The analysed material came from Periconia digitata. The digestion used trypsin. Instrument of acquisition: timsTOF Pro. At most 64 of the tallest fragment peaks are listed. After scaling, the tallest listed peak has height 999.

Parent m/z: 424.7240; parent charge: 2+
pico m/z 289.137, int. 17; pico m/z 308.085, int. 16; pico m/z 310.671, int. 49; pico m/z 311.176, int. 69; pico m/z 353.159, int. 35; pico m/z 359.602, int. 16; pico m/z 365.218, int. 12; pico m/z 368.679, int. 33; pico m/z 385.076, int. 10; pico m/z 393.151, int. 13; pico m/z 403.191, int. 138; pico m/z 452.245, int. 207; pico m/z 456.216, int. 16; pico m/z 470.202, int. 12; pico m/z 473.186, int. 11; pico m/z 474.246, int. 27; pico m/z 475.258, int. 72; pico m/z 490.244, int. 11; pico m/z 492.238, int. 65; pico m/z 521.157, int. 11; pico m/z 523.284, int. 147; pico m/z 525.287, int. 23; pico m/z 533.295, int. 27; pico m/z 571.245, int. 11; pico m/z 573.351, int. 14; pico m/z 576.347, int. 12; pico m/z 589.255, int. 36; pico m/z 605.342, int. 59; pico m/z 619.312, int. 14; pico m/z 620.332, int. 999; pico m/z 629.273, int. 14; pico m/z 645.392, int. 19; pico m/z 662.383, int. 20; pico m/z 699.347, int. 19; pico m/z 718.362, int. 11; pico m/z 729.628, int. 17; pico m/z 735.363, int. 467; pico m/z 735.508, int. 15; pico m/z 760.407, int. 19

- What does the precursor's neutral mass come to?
  In daltons, 847.433, from (m/z − 1.00728) × 2.

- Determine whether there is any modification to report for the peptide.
  No, none.

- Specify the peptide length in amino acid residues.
  8 residues long.

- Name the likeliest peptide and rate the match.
  1. IDPASFAK - confident, 99%

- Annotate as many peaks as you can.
  y6++ at 310.671, y3 at 365.218, y4 at 452.245, y5 at 523.284, y6 at 620.332, y7 at 735.363

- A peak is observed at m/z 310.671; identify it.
  That's y6++ at m/z 310.671, in other words the last 6 residues (PASFAK), charge 2+.

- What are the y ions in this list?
  y3, y4, y5, y6 and y7.